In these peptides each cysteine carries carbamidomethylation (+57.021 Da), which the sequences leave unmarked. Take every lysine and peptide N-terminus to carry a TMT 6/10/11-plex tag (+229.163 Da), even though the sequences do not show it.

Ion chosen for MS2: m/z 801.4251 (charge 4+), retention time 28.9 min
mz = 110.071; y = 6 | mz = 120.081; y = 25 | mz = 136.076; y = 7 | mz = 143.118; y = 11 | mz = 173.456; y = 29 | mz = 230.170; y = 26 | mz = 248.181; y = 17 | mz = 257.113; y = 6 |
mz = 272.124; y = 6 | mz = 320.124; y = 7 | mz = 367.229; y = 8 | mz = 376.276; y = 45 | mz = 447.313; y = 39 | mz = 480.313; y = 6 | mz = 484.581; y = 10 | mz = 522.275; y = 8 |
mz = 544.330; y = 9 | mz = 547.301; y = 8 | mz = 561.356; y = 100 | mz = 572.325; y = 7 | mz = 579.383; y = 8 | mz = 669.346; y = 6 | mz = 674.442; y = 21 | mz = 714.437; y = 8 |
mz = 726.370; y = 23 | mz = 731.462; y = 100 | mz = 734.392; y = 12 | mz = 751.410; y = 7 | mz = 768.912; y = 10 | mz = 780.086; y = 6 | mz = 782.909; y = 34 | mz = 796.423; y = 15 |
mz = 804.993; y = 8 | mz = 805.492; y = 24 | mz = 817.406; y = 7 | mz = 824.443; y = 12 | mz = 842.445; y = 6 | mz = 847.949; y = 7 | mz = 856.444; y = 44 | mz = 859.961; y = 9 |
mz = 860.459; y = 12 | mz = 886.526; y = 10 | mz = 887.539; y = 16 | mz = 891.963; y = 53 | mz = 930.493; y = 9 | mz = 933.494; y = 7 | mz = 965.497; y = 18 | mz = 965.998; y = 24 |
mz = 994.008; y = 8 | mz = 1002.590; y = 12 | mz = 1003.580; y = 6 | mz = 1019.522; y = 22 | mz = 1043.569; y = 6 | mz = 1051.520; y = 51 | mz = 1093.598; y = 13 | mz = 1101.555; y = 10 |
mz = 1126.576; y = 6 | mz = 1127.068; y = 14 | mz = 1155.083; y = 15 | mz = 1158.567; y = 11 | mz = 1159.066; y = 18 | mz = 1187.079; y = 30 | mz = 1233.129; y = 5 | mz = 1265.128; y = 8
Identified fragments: {"y1 +K": 376.276, "y2 +A": 447.313, "y3 +N": 561.356, "y4 +I": 674.442, "y5 +G": 731.462, "y16 2+": 933.494, "b1 +H": 367.229, "b2 +L": 480.313, "b3 +V": 579.383, "b8": 1093.598, "b8 2+": 547.301, "b10 2+ +PM[Oxidation]": 669.346, "b11 2+ +N": 726.370, "b11 3+": 484.581, "b12 2+ +L": 782.909, "b12 3+": 522.275, "b13 2+ +F": 856.444, "b14 2+ +A": 891.963, "b15 2+ +F": 965.497, "b16 2+ +G": 994.008, "b17 2+ +D": 1051.520, "b19 2+ +VD": 1158.567, "b20 2+ +G": 1187.079, "b22 2+ +VG": 1265.128, "y3-NH3": 544.330, "y5-NH3": 714.437, "GDV internal": 272.124, "FGD internal": 320.124, "immonium H": 110.071, "immonium F": 120.081, "intact tag": 230.170, "b15 2+ isotope": 965.998, "b19 2+ isotope": 1159.066}
Likeliest peptide: HLVGGERDPM[Oxidation]NLFAFGDVDGVGINAK
Confidence: 0.99
Could also be: none
Mods: oxidation on M10 | Calculated mass: 3201.6647 Da | Intensity explained: 70% | Bonds covered: 19 of 25 | Protein match: NHL repeat-containing protein 2 (NHLRC2, Q8NBF2) | Residues: 448-473 | Protein's organism: Homo sapiens | Precursor neutral mass: 3201.671 Da

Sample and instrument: In terms of species, the sample is from Homo sapiens. Experimental condition: material: sperm from semen; clinical group: normal. The protein sample was treated with trypsin for digestion. Instrument: Orbitrap Fusion, HCD.